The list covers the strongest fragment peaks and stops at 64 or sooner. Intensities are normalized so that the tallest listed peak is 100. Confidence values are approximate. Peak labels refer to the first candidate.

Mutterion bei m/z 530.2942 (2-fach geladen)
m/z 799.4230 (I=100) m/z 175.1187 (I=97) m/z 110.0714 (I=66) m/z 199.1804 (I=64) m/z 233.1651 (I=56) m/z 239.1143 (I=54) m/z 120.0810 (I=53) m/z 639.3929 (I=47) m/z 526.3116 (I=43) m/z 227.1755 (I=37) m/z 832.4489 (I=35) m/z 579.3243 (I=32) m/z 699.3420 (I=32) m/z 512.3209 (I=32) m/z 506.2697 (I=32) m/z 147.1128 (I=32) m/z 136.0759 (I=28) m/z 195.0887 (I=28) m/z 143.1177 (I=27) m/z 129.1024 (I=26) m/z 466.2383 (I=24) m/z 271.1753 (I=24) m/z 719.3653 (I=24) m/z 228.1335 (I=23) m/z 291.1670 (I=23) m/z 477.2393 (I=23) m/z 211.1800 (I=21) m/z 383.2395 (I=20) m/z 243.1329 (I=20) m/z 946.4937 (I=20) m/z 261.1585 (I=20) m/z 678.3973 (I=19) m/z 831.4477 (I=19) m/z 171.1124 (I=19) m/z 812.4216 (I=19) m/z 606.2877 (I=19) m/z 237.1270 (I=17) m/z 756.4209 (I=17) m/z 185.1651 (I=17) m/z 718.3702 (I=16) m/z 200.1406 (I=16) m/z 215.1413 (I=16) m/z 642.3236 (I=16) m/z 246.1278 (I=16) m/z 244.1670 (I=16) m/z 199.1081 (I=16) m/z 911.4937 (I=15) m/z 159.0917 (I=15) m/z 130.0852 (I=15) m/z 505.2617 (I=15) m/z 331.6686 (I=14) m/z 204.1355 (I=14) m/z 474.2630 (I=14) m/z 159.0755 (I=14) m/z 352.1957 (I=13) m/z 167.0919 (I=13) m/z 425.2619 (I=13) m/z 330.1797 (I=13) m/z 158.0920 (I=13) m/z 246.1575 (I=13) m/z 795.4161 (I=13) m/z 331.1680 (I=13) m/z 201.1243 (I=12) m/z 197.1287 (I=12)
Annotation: [(175.1187, "y1+"), (425.2619, "y3+"), (526.3116, "y4+"), (639.3929, "y5+"), (799.4230, "y6+"), (946.4937, "y7+"), (261.1585, "b2+"), (158.0920, "y1-NH3+"), (233.1651, "a2+"), (352.1957, "int(TLH)"), (110.0714, "imm H"), (120.0810, "imm F")]
Putative IDs: {"LFC[+57.0215]LTLHR": "99%"}
Elemental formula: C48H78N14O11S
Calculated mass: 1058.5695 Da
Matched intensity: 32%
Protein: Stalled ribosome sensor GCN1 (GCN1, A0A3Q1N191)
Residues: 67-74
Order not shown by the fragments: L6-H7

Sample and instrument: Species sampled: Bos taurus. Sample details: strain: Holstein; material: rumen epithelium. The protease here was trypsin. Acquired on Q Exactive HF with HCD.